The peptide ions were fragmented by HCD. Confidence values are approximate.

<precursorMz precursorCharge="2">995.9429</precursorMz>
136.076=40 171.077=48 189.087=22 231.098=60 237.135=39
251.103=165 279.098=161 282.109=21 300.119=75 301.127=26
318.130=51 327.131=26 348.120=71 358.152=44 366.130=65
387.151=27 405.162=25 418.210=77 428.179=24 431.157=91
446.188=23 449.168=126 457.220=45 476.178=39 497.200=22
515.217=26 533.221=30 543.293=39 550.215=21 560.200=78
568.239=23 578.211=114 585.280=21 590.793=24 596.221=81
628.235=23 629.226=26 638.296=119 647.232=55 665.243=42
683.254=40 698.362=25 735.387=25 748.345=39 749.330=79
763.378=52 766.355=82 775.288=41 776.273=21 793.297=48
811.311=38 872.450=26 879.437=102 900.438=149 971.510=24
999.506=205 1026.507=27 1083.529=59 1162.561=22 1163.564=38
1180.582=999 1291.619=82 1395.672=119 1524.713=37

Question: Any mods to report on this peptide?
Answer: No modification to report.

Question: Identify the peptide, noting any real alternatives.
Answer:
1. DYSTESQPGFIQGYHVY 0.99

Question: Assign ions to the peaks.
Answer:
- imm Y, 136.076
- int ST-H2O, 171.077
- int ST, 189.087
- int TE, 231.098
- int HV, 237.135
- a2, 251.103
- b2, 279.098
- int STE-H2O, 300.119
- int STE, 318.130
- b3-H2O, 348.120
- int GYH, 358.152
- b3, 366.130
- int STES, 405.162
- y3, 418.210
- int TESQ, 446.188
- b4-H2O, 449.168
- int GYHV, 457.220
- int PGFIQ, 543.293
- b5-H2O, 578.211
- y10 2+, 590.793
- b5, 596.221
- y5, 638.296
- b6-H2O, 665.243
- b6, 683.254
- y6-NH3, 749.330
- y6, 766.355
- b7-H2O, 793.297
- b7, 811.311
- y7, 879.437
- y8, 1026.507
- y9, 1083.529
- y10-NH3, 1163.564
- y10, 1180.582
- y11-NH3, 1291.619
- y12, 1395.672
- y13, 1524.713